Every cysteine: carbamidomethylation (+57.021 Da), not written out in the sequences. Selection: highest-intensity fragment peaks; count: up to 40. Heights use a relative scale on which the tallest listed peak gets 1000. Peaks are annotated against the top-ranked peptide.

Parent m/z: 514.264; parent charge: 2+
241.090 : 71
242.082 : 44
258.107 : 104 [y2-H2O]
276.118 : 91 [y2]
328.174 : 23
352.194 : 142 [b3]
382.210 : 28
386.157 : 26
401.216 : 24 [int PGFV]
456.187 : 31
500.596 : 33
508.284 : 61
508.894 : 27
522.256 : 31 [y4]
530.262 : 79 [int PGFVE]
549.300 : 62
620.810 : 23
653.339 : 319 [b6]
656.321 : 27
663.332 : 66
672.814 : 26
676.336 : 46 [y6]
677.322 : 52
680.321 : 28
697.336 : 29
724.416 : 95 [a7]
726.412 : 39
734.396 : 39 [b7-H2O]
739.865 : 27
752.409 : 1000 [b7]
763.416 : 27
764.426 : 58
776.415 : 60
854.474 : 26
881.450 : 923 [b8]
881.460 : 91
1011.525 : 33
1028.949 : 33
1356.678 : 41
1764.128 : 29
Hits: {"THLPGFVEQ": "99%"}
Mods: none | Source protein: Peroxiredoxin-5, mitochondrial (Prdx5, P99029) | Position in protein: 99-107 | Organism: Mus musculus | Precursor neutral mass: 1026.513 Da | Cleavage: one end was not made by the enzyme | Order not shown by the fragments: T1-L3, P4-G5

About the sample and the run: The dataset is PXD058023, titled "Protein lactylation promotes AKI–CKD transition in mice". Organism of origin: Mus musculus. Sample details: material: kidney. Digestion of the proteins employed trypsin. Spectrometer: timsTOF Pro. Processing: isotope clusters collapsed and converted to charge 1; other peaks left as measured.